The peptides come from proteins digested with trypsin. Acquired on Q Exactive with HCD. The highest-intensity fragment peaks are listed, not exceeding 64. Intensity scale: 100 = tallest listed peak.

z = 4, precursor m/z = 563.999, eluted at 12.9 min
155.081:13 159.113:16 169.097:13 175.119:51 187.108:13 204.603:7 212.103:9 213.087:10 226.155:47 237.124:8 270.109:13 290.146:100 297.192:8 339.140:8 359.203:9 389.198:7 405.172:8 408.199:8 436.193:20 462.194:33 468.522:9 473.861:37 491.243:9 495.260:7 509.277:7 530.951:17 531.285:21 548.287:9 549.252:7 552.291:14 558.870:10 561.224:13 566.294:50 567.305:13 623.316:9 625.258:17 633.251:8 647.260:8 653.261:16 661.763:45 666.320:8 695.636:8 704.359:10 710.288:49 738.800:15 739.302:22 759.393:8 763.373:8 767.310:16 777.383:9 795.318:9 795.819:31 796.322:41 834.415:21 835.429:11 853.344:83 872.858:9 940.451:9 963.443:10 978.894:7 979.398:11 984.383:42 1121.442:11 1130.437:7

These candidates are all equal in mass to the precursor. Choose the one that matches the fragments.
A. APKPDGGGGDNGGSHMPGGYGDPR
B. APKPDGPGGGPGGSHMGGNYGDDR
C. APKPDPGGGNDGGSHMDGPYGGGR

Select B (APKPDGPGGGPGGSHMGGNYGDDR). Matched b and y fragment ions: 9 for A, 28 for B and 12 for C.

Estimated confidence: almost certain, 99%
Fragment assignments: 175.119 y1 +R; 290.146 y2 +D; 405.172 y3 +D; 462.194 y4 +G; 625.258 y5 +Y; 739.302 y6 +N; 796.322 y7 +G; 853.344 y8 +G; 984.383 y9 +M; 1121.442 y10 +H; 561.224 y10^2+; 633.251 y12^2+ +GS; 661.763 y13^2+ +G; 710.288 y14^2+ +P; 473.861 y14^3+; 738.800 y15^2+ +G; 767.310 y16^2+ +G; 795.819 y17^2+ +G; 872.858 y19^2+ +GP; 978.894 y21^2+ +PD; 695.636 y22^3+ +K; 169.097 b2 +AP; 297.192 b3 +K; 509.277 b5 +PD; 566.294 b6 +G; 777.383 b9 +PGG; 389.198 b9^2+; 834.415 b10 +G; 548.287 b6-H2O; 155.081 internal GP; 212.103 internal GPG; 213.087 internal PD; 226.155 internal PK; 270.109 internal PDG; 339.140 internal GGSH; 436.193 internal PGGSH; 979.398 y21^2+ M+1